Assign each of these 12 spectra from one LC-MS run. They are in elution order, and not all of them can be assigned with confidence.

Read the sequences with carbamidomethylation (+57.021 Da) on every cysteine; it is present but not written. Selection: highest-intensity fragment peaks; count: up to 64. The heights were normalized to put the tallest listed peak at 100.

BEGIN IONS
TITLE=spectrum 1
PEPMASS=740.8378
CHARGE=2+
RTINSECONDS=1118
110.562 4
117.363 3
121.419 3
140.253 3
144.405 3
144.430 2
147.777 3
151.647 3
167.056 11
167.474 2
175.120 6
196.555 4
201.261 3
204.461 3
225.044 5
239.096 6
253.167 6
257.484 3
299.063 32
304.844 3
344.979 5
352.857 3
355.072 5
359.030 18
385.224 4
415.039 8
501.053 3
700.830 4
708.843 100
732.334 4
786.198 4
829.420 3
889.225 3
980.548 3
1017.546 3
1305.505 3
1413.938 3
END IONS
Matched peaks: y1 at 175.120 | b3 at 385.224 | b6 at 732.334 | b2-NH3 at 253.167 | p-CH4SO 2+ at 708.843
Peptide matches:
* IRDEM[Oxidation]ASTEQER (good)
Modified residues: oxidation on M5
From protein: Sarcoplasmic/endoplasmic reticulum calcium ATPase 2 (ATP2A2, A0A671UJP1)

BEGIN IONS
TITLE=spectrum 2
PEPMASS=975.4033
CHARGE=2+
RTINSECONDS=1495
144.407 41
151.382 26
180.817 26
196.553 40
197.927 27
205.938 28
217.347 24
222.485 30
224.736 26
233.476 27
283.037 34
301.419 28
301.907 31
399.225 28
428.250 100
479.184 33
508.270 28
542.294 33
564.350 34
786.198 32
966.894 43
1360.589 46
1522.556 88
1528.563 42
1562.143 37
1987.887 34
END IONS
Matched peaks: y4 at 428.250 | y6 at 542.294 | y12 at 1360.589 | b13 at 1522.556 | p-NH3 2+ at 966.894
Peptide matches:
* [Acetyl]-SSMNQCEDREEGGPPSK (tentative)

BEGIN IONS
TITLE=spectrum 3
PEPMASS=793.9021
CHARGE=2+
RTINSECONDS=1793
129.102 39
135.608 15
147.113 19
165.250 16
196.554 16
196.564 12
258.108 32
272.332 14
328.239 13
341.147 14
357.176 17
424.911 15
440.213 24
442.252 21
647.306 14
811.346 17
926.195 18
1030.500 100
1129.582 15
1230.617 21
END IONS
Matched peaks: y1 at 147.113 | y9 at 1030.500 | y11 at 1230.617 | b3 at 258.108 | b4 at 357.176 | y1-H2O at 129.102 | b5-H2O at 440.213
Peptide matches:
* AEGVTVPEAAKEEEK (good)
Modified residues: none
From protein: S100 calcium binding protein U (s100u, A0A671UU33)

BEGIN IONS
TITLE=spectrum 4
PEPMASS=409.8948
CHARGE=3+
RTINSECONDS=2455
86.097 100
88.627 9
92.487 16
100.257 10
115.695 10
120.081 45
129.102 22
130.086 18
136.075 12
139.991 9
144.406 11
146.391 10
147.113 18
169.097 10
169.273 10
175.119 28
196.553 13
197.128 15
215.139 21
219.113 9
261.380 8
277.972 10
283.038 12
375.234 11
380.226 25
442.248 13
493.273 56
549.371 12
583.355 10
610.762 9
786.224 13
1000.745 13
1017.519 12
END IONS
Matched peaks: no ion series assigned
Peptide matches: no reliable match

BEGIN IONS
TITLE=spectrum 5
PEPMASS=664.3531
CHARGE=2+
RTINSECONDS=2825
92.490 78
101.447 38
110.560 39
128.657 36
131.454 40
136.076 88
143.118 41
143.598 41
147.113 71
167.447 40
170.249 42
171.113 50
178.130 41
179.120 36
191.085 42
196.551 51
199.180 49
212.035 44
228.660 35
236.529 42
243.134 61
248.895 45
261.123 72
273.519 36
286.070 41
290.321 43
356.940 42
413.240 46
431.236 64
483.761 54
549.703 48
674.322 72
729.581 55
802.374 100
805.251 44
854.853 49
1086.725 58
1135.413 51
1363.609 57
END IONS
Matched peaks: y5 at 431.236 | y7 at 674.322 | y8 at 802.374 | b2 at 171.113 | b4 at 413.240 | a2 at 143.118
Peptide matches:
* AVLEIQNEGAAGR (good)
Modified residues: none
From protein: Lipase maturation factor (LMF1, A0A671YBT2)

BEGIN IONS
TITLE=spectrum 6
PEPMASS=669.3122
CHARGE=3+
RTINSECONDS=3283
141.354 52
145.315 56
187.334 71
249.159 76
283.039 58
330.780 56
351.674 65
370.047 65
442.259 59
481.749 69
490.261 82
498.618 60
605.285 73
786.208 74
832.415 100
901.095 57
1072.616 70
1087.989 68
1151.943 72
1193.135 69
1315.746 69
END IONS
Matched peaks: y4 at 490.261 | y5 at 605.285 | y7 at 832.415
Peptide matches:
* AASMAQAEAQSQVQDEVSR (tentative)

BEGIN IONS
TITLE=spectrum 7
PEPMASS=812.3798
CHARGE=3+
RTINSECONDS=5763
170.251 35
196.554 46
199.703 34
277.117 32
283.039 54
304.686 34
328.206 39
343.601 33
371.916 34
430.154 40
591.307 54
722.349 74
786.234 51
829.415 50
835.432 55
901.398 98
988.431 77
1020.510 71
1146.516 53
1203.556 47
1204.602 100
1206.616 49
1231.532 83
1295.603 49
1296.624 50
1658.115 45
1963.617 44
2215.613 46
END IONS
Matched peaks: y5 at 591.307 | y6 at 722.349 | y7 at 835.432 | y9 at 1020.510 | y11 at 1204.602 | b8 at 901.398 | b9 at 988.431 | b11 at 1231.532
Peptide matches:
* VREATNDDSWGPSGQLMSEISR (good)
Modified residues: none
From protein: Clathrin interactor 1a (clint1a, A0A671Z374)

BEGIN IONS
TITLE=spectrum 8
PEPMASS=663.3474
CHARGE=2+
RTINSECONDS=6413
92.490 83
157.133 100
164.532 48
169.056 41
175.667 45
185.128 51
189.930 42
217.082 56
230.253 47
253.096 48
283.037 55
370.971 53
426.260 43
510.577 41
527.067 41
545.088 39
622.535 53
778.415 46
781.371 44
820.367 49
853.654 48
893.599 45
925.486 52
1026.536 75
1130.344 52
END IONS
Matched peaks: y7 at 778.415 | y8 at 925.486 | y9 at 1026.536 | b2 at 185.128 | a2 at 157.133
Peptide matches:
* LADTFGNVFSVR (good)
Modified residues: none
From protein: Cytochrome P450, family 2, subfamily N, polypeptide 13 (LOC115592003, A0A671VYZ4)

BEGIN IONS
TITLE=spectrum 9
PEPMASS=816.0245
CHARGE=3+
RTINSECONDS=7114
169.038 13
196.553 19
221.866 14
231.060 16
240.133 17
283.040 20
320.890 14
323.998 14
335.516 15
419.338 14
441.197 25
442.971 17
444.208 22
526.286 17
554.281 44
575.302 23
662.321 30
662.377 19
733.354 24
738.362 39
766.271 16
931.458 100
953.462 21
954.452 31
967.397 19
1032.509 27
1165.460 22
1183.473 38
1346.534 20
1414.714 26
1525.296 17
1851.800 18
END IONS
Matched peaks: y5 at 575.302 | y6 at 738.362 | y8 at 953.462 | b2 at 231.060 | b8 at 967.397 | b10 at 1183.473 | b11 at 1346.534 | b10-H2O at 1165.460
Peptide matches:
* DDIEEDHLSEYFSQYGEIEK (good)
Modified residues: none
From protein: Heteroous nuclear ribonucleoprotein A0 (HNRNPA0, A0A671YDI5)

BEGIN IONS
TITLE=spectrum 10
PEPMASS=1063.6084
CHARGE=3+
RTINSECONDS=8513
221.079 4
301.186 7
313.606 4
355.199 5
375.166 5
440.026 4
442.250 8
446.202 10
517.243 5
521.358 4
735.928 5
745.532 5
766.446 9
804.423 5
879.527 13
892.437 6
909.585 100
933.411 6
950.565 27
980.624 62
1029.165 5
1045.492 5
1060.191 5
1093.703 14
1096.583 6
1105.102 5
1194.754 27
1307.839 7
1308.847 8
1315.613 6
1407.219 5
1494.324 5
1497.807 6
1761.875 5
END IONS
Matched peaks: y8 at 909.585 | y9 at 980.624 | y10 at 1093.703 | y11 at 1194.754 | y12 at 1307.839 | b3 at 355.199 | b7 at 766.446 | b8 at 879.527 | b9 at 950.565 | b21 2+ at 1105.102 | b16-NH3 2+ at 804.423 | b21-NH3 2+ at 1096.583 | int. PYN at 375.166 | int. APYN at 446.202 | y12 M+1 at 1308.847
Peptide matches:
* KPEIAQVIAPYNATGAEQLTLAPGQLILIR (good)
Modified residues: none
From protein: Intersectin 1 (ITSN1, A0A671WMD2)

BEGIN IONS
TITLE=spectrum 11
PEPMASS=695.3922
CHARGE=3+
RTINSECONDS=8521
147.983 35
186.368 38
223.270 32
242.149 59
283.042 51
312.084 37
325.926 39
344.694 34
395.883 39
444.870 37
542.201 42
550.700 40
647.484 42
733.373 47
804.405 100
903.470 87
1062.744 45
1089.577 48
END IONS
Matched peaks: y6 at 733.373 | y7 at 804.405 | y8 at 903.470 | y10 at 1089.577 | b3 at 242.149
Peptide matches:
* GIAVALAQTGLSVVAVETQEK (good)
Modified residues: none
From protein: Peroxisomal bifunctional enzyme (EHHADH, A0A671Z256)

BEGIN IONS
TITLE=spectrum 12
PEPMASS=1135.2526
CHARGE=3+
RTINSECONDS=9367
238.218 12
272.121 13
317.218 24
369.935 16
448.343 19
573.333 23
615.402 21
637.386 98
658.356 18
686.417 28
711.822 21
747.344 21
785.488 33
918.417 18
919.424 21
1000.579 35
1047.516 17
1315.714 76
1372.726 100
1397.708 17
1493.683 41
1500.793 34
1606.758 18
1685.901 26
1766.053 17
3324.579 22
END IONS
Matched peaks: y3 at 317.218 | y5 at 573.333 | y6 at 686.417 | y7 at 785.488 | y9 at 1000.579 | y12 at 1315.714 | y12 2+ at 658.356 | y13 at 1372.726 | y14 at 1500.793 | b9 at 918.417 | b14 at 1493.683 | b15 at 1606.758 | b9 M+1 at 919.424
Peptide matches:
* AAGFDVDLEFLDEALIALQGPSMSQVLQQGLK (good)
Modified residues: none
From protein: Aminomethyltransferase (AMT, A0A671YXI7)

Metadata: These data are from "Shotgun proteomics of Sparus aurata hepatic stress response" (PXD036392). Sample origin: Sparus aurata. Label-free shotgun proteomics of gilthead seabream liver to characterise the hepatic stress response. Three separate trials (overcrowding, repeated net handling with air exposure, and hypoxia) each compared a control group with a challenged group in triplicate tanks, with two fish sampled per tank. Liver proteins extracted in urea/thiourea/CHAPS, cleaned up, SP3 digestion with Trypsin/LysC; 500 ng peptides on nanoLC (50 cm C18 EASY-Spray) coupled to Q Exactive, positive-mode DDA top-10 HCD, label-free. The sample: material: liver; trial: overcrowding; time: 54 days. Digestion protease: trypsin. For these measurements the instrument was Q Exactive.